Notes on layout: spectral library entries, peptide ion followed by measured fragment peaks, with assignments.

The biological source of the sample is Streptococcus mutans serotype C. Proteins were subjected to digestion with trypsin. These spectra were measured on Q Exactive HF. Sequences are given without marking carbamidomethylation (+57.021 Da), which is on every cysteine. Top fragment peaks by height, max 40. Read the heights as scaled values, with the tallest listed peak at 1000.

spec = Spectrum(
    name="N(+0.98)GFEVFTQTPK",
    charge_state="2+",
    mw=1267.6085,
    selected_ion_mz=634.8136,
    productMz=[101.0715, 102.0552, 110.0716, 120.0810, 120.0908, 129.1024, 130.0866, 136.0757, 147.1126, 157.1338, 159.0917, 175.1189, 183.1134, 201.1228, 229.0941, 229.1176, 233.1282, 244.1649, 249.1230, 261.1243, 272.1712, 274.1190, 275.1026, 277.1176, 292.1295, 320.1241, 345.2144, 403.1626, 421.1729, 449.1673, 478.2297, 546.3022, 574.3204, 703.3773, 721.3880, 811.4154, 820.4598, 931.4828, 949.4911, 953.5041],
    abundance=[39, 87, 123, 1000, 35, 248, 38, 188, 93, 124, 42, 90, 35, 34, 32, 62, 99, 237, 70, 39, 96, 99, 37, 140, 82, 68, 81, 33, 77, 102, 39, 36, 154, 75, 317, 79, 213, 38, 180, 96],
    annotation=["immonium Q", "immonium E", "", "immonium F", "", "y1-H2O", "y1-NH3", "", "y1", "", "", "", "", "int. EV-CO", "", "int. EV", "", "y2", "int. FT", "", "", "", "", "int. FE", "a3", "b3", "y3", "", "a4", "b4", "int. FTQT", "", "y5", "y6-H2O", "y6", "", "y7", "y8-H2O", "y8", ""]
)
Est. probability: 98%

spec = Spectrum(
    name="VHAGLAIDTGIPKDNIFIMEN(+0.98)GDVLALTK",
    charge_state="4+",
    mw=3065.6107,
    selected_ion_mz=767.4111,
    productMz=[217.1372, 233.0955, 237.1350, 248.1600, 261.0906, 308.1727, 361.2433, 399.1142, 432.2794, 455.2271, 478.2752, 545.3688, 549.3117, 568.3081, 662.4012, 687.3873, 707.3655, 715.3763, 751.9039, 759.4521, 777.4209, 794.4335, 808.4479, 808.9474, 816.4881, 820.4575, 828.4639, 829.4569, 916.4540, 931.5056, 932.5211, 933.5032, 935.4953, 1020.5928, 1030.5555, 1042.5382, 1048.5776, 1060.5510, 1191.5919, 1304.6732],
    abundance=[116, 115, 232, 169, 120, 96, 154, 59, 227, 105, 142, 186, 214, 456, 210, 58, 141, 758, 213, 103, 159, 110, 169, 187, 205, 216, 341, 152, 208, 570, 239, 97, 296, 199, 102, 140, 1000, 480, 356, 59],
    annotation=["", "int. ME-CO", "b2", "y2", "int. ME", "b3", "y3", "", "y4", "int. PKDN", "b5", "y5", "b6", "int. PKDNI", "b7", "", "", "int. PKDNIF", "b15++", "y7", "b8", "", "b16++", "b16++ isotope", "y8", "", "", "", "", "y9", "", "", "b10", "", "b11-H2O", "y10-H2O", "b11", "y10", "y11", "y12"]
)
Est. probability: 99%